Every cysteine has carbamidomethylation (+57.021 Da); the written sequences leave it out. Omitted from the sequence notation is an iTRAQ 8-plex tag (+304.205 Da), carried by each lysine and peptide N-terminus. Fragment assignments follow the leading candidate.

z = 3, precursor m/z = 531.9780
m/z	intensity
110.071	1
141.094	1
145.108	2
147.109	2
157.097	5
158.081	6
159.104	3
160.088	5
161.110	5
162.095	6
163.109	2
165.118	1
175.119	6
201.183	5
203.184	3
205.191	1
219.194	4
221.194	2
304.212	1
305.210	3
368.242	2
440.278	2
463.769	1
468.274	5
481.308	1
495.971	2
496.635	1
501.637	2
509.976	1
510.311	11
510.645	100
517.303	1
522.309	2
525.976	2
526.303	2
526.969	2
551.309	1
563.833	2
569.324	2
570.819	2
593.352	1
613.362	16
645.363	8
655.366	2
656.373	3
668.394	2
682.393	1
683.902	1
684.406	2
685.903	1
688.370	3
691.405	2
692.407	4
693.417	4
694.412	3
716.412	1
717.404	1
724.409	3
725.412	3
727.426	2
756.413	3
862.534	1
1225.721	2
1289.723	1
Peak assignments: 175.119 -> y1, 304.212 -> y2(2+), 305.210 -> whole tag, 440.278 -> a1, 463.769 -> y5(2+), 468.274 -> b1, 510.645 -> parent-64(3+), 525.976 -> parent-18(3+), 526.303 -> parent-17(3+), 551.309 -> b2-18, 563.833 -> y7(2+), 569.324 -> b2, 668.394 -> b3
Suggested sequence: YTVTAM[Oxidation]KR
P(correct): 0.90
Other contenders: -
Molecular formula: C56[13C]14H120N18[15N]2O19S
Calculated mass: 1592.9170 Da
Error: -3.0 ppm
From protein: Heat shock protein Hsp70 (HSP70F, B7GE61)
Position in protein: 62-69
Organism: Phaeodactylum tricornutum
Stretches of unproven order: T4-M6

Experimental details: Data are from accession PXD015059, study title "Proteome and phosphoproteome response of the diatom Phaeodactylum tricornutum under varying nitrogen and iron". Sample from Phaeodactylum tricornutum. Proteins were cut into peptides with trypsin. What were the spectra measured on? LTQ Orbitrap Velos.